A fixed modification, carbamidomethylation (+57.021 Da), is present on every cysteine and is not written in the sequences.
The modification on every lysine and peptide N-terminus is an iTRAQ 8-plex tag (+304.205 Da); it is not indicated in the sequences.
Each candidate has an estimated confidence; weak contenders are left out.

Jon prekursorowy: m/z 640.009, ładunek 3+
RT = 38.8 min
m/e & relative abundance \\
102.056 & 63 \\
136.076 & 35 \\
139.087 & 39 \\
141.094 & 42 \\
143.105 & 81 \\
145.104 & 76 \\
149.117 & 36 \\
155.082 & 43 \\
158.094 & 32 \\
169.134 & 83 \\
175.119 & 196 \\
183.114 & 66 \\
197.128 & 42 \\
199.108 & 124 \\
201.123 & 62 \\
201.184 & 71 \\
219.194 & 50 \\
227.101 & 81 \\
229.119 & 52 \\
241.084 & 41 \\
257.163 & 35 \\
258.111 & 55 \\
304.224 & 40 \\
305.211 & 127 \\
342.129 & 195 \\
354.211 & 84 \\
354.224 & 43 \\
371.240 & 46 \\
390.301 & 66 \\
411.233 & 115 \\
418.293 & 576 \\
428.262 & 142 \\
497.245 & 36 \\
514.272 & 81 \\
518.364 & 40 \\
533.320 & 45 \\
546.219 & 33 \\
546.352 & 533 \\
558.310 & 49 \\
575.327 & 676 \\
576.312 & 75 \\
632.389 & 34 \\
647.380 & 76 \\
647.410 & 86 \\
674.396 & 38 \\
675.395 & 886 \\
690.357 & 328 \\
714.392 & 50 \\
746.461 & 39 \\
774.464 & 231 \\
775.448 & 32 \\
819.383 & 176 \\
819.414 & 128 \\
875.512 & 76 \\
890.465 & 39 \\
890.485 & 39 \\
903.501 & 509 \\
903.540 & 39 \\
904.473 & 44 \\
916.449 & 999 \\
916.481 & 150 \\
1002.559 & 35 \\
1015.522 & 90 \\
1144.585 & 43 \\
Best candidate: LQEVEVPEDFGPVR
Posterior probability: 99%
Alternatives: nothing close
Modified residues: only the fixed ones | Matched intensity: 81% | Cleavages seen: 12 of 13 | Organism: Felis catus | Order taken from the database: P12-V13
Explained peaks:
175.119 y1
371.240 y3
428.262 y4
575.327 y5
690.357 y6
819.414 y7
916.449 y8
1015.522 y9
1144.585 y10
418.293 b1
546.352 b2
675.395 b3
774.464 b4
903.501 b5
1002.559 b6
158.094 y1-17
257.163 y2-17
354.211 y3-17
411.233 y4-17
558.310 y5-17
390.301 a1
518.364 a2
647.410 a3
875.512 a5
155.082 int(GP)
169.134 int(VP-28)
197.128 int(VP)
199.108 int(PE-28)
201.123 int(EV-28)
227.101 int(PE)
229.119 int(EV)
342.129 int(PED)
546.219 int(PEDFG)
102.056 E immonium
305.211 cleaved tag

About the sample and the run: Derived from Felis catus. Sample conditions: time: 7 days post-infection. Proteins were cut into peptides with trypsin. Instrument used: TripleTOF 5600.